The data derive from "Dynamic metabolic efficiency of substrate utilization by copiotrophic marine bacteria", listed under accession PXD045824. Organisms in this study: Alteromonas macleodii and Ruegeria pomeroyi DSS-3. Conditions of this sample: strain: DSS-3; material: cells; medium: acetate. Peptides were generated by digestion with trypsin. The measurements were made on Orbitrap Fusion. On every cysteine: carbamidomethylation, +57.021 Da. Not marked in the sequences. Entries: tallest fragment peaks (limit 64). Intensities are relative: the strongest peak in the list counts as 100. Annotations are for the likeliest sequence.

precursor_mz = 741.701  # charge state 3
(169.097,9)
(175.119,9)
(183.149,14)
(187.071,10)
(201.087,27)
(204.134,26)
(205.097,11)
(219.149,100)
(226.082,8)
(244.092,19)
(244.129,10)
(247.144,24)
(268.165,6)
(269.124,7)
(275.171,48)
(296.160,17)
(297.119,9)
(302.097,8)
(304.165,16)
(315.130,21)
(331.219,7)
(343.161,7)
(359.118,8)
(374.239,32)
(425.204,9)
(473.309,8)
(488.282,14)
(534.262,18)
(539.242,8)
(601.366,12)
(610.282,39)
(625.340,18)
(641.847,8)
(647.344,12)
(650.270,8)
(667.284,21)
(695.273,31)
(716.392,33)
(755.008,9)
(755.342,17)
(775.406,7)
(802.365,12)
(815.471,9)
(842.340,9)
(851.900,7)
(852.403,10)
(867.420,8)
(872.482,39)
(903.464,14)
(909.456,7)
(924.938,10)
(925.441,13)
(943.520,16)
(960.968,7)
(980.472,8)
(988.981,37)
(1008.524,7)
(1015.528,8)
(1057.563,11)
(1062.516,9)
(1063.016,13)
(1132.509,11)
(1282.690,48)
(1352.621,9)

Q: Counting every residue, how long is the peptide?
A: 21 amino acid residues.

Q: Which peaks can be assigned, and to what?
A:
  169.097 int. PA
  187.071 int. AD
  204.134 y2
  205.097 int. FG
  219.149 a2
  244.092 int. DQ
  247.144 b2
  268.165 int. PAV
  275.171 y3
  302.097 int. ADD
  304.165 b3
  315.130 int. DQA
  359.118 int. DDQ
  374.239 y4
  488.282 y5
  625.340 y6
  641.847 y12(2+)
  925.441 b17(2+)
  980.472 y19-17(2+)
  988.981 y19(2+)
  1015.528 y9
  1062.516 y20(2+)
  1063.016 y20(2+)+i
  1282.690 y12

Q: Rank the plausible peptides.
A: VFGADDQAHPAVNYLHNVAGK, firm, 99%

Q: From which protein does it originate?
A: Adenylyl-sulfate kinase (sat, Q5LV02, Ruegeria pomeroyi), residues 130 to 150.